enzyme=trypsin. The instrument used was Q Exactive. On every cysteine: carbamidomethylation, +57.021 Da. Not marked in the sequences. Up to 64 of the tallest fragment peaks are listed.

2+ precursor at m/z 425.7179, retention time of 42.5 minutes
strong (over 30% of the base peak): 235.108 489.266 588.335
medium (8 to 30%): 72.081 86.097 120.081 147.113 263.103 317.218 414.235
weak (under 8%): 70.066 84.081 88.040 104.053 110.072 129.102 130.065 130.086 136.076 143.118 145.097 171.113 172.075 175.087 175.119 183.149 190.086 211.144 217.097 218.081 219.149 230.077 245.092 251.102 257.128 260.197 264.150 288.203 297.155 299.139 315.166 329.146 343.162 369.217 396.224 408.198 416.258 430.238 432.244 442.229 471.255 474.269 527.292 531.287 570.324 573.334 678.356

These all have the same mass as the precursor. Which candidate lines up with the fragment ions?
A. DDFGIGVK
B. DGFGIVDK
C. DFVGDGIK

DFVGDGIK, listed as C.

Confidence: 99%
Fragment annotation:
147.113 → y1
260.197 → y2
317.218 → y3
432.244 → y4
489.266 → y5
588.335 → y6
263.103 → b2
129.102 → y1-H2O
130.086 → y1-NH3
414.235 → y4-H2O
471.255 → y5-H2O
570.324 → y6-H2O
245.092 → b2-H2O
88.040 → a1
235.108 → a2
143.118 → int(GI-CO)
171.113 → int(GI)
230.077 → int(GDG)
329.146 → int(VGDG)
343.162 → int(GDGI)
72.081 → immonium V
84.081 → immonium K-NH3
86.097 → immonium L/I
120.081 → immonium F